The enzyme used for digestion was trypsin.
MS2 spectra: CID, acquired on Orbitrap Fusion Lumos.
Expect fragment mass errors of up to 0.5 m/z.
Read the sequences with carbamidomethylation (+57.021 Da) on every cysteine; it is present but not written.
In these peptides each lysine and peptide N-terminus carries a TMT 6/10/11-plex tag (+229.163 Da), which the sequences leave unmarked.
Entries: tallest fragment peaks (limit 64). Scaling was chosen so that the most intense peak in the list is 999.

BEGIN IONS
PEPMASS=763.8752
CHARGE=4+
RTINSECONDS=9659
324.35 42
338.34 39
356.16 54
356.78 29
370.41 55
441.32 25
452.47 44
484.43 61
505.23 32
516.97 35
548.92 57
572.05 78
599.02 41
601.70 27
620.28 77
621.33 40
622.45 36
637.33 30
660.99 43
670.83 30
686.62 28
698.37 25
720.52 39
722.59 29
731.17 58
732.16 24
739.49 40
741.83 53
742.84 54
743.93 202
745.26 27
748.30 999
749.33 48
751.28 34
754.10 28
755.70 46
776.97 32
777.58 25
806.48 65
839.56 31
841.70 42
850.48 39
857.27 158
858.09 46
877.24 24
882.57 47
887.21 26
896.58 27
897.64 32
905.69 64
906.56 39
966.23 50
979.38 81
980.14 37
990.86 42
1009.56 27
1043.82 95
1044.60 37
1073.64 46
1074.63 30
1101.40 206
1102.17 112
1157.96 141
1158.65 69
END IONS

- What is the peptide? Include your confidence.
  M[Oxidation]QPHLDEFQEKWNEEVEAYR [99%]

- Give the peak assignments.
  y5 at 637.33, b4 at 739.49, y6-H2O at 748.30, y10++ at 776.97, y13++ at 979.38, y8 at 1009.56, y14++ at 1043.82, y15++ at 1101.40, y16++ at 1157.96

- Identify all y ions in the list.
  y5, y8, y10, y13, y14, y15 and y16.

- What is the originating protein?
  Apolipoprotein A-I (Apoa1, P04639), residues 120 to 139.

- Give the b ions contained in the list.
  b4.